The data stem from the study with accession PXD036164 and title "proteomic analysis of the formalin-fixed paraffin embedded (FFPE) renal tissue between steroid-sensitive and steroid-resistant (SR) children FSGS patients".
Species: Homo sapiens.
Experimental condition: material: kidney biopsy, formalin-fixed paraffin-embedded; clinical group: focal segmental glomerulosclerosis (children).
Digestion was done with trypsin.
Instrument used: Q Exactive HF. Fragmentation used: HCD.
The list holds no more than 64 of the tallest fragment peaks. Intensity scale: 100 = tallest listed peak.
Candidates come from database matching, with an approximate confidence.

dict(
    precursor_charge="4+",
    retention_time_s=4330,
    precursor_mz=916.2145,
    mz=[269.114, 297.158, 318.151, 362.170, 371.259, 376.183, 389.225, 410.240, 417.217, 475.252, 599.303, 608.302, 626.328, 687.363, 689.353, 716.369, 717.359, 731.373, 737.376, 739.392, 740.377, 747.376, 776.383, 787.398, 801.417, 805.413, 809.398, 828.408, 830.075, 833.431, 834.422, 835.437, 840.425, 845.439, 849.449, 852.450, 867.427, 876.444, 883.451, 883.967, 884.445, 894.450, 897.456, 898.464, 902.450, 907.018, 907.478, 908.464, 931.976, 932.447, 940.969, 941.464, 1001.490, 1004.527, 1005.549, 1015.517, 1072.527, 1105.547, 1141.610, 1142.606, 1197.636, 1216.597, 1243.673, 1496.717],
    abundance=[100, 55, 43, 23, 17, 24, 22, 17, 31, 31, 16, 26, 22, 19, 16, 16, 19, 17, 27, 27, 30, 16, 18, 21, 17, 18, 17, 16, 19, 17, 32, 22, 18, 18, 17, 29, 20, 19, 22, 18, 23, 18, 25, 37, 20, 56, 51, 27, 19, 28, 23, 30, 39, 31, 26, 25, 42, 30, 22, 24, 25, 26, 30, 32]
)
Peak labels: 269.11 y2 +SY, 828.41 y7, 318.15 b3 +VM[+15.9949]A, 417.22 b4 +V, 716.37 b7 +DAL, 787.40 b8 +A, 1496.72 b15, 876.44 b18++ +PAS, 940.97 b19++ +E, 689.35 b14-H2O++, 867.43 b18-H2O++, 389.23 a4, 297.16 int. PAQ, 410.24 int. PAQI, 941.46 b19++ 13C
ID: VM[+15.9949]AVDALASSHPLSTPASEINTPAQISELFDAISY
Confidence: good, 85%
Formula: C161H253N39O56S | Intensity explained: 27% | Protein: Aminopeptidase N (ANPEP, P15144) | Residues: 443-477 | Taxon: Homo sapiens